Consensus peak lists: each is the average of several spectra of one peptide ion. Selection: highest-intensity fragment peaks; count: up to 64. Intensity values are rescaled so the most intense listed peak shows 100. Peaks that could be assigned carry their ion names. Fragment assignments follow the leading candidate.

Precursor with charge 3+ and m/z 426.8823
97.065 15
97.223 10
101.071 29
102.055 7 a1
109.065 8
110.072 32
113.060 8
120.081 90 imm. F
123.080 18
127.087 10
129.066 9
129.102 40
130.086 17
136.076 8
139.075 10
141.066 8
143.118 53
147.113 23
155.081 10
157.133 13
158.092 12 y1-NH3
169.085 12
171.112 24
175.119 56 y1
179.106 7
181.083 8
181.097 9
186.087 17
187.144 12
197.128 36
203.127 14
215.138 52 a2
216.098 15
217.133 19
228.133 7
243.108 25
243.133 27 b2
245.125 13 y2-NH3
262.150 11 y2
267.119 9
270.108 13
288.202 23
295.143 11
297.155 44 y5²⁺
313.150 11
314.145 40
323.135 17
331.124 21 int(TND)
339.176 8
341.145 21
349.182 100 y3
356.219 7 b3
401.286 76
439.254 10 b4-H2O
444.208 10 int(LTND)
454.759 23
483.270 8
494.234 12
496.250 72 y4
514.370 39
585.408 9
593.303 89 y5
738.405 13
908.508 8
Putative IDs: {"ELLTNDPFSSR": "99%"}
Formula: C55H87N15O20; Bonds covered: 7 of 10; Organism: Escherichia coli

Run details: Sample: Escherichia coli. Fragmentation used: HCD.